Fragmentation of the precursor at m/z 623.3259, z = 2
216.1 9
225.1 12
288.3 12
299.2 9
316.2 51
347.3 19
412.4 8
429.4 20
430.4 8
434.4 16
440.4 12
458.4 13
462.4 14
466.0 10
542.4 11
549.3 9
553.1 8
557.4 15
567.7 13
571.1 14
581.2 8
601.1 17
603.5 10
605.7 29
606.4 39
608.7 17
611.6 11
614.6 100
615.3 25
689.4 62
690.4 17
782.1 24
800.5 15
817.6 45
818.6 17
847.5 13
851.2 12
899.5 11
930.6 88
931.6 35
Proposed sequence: WEIQGGIDSLK [near certain]
PTMs: none
Chemical formula: C56H88N14O18
Calculated mass: 1244.6401 Da
Error: -2.3 ppm
Backbone bonds with an ion: 5 of 10
Order taken from the database: W1-E2, G5-I7, S9-K11
Ion assignments:
347.3  y3
462.4  y4
689.4  y7
817.6  y8
930.6  y9
466.0  y9 2+
316.2  b2
429.4  b3
557.4  b4
899.5  b8
800.5  y8-NH3
288.3  a2 or y5 2+
614.6  precursor-H2O 2+
690.4  y7 13C
818.6  y8 13C
931.6  y9 13C

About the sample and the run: Species listed for the study: Bathymodiolus thermophilus and Bathymodiolus azoricus. Sample details: material: gill tissue. Cleavage enzyme: trypsin. The fragment scans are low resolution (about ±0.5 m/z).